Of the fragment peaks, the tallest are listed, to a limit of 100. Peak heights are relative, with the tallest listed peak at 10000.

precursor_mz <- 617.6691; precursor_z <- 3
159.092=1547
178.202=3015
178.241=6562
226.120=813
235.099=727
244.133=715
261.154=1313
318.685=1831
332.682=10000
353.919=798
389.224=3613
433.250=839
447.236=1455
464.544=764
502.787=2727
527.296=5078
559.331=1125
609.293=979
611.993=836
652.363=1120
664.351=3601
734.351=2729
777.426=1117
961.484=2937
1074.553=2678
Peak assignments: 261.15 (y(2)); 447.24 (y(3)); 734.35 (y(6)); 961.48 (y(8)); 1074.55 (y(9)); 527.30 (b(5)); 664.35 (b(6)); 332.68 (b(6)^2); 389.22 (b(7)^2); 502.79 (b(9)^2); 559.33 (b(10)^2); 652.36 (b(12)^2); 244.13 (y(2)-NH3); 611.99 (prec-NH3^3); 159.09 (imm W)
What it could be:
1) RVDGVHLINLGETWNK, probability 0.99
Modified residues: none; Calculated mass: 1849.9799 Da; Share of listed intensity explained: 70%; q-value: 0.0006; Measured neutral mass: 1849.985 Da; Order not shown by the fragments: R1-V5, G11-E12, N15-K16

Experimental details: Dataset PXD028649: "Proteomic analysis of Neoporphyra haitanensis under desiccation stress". The specimen is from Pyropia haitanensis. The study asks how the intertidal red alga Neoporphyra haitanensis responds at the protein level to desiccation and rehydration cycling. Thalli were air-dried to set relative water contents and then rehydrated. These runs compare fully hydrated thalli with thalli dried to 5% relative water content, using label-free proteomics. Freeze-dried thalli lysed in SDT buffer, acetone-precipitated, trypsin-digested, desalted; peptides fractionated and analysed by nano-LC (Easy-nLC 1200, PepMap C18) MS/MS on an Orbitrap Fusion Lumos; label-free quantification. Recorded for this sample: material: thalli; treatment: hydrated (control). The protease used was trypsin. Spectra were recorded on Orbitrap Fusion Lumos using HCD fragmentation.